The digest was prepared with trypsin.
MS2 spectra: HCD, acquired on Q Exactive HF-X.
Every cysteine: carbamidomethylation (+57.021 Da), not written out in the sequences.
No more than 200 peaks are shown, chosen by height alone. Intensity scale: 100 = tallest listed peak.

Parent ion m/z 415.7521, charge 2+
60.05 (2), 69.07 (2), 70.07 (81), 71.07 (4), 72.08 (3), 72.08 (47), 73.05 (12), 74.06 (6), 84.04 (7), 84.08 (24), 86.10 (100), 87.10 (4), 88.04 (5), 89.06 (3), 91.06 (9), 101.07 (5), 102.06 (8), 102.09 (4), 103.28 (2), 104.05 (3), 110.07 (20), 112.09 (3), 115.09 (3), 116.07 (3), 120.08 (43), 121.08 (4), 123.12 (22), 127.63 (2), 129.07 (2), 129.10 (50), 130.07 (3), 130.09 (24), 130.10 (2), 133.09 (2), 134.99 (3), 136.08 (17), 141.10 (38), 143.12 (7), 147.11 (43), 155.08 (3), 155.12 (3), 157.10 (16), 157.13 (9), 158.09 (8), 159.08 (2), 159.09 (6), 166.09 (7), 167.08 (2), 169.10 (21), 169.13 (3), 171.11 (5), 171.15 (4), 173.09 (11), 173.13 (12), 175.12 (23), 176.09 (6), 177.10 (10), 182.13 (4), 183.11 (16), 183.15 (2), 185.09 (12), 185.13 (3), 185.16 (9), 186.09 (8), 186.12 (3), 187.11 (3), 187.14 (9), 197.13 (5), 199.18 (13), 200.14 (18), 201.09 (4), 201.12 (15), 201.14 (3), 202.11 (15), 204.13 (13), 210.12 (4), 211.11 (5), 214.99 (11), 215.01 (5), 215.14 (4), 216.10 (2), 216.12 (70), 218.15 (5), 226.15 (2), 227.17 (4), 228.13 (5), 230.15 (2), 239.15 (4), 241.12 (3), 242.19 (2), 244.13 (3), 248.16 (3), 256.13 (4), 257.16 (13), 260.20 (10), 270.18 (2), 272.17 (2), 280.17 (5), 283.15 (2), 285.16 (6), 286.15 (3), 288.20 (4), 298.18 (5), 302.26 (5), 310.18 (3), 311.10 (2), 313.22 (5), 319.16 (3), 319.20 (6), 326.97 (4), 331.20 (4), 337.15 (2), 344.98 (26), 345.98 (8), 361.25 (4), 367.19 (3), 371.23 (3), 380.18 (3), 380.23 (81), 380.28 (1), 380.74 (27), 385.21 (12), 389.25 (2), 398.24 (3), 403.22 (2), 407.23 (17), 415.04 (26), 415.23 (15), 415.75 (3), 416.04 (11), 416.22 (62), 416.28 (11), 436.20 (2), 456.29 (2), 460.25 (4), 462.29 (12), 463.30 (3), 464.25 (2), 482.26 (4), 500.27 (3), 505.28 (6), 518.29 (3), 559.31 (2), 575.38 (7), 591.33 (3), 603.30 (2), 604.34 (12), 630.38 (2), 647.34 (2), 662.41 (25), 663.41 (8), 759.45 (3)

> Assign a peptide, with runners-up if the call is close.
APSITTIK [high, 99%]

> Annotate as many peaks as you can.
imm(S) 60.05, imm(P) 70.07, imm(P) isotope 71.07, imm(T) 74.06, imm(K-NH3) 84.08, imm(L/I) 86.10, imm(L/I) isotope 87.10, y1-H2O 129.10, y1-NH3 130.09, y1-H2O isotope 130.10, a2 141.10, y1 147.11, b2 169.10, a3 228.13, y2-H2O 242.19, b3 256.13, y2 260.20, internal PSI-H2O 280.17, internal PSI 298.18, y3 361.25, y7-H2O²⁺ 371.23, y7²⁺ 380.23, y7²⁺ isotope 380.74, internal SITT 403.22, precursor-NH3²⁺ 407.23, precursor²⁺ 415.75, y4 462.29, y4 isotope 463.30, internal PSITT 500.27, y5 575.38, y6 662.41, y6 isotope 663.41

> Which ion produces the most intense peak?
m/z 86.10 is imm(L/I): the immonium ion of leucine or isoleucine.

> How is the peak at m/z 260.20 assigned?
m/z 260.20 is labelled y2, which refers to the last 2 residues (IK), charge 1+.

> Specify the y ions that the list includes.
y1, y2, y3, y4, y5, y6 and y7.

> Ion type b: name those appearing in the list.
b2 and b3.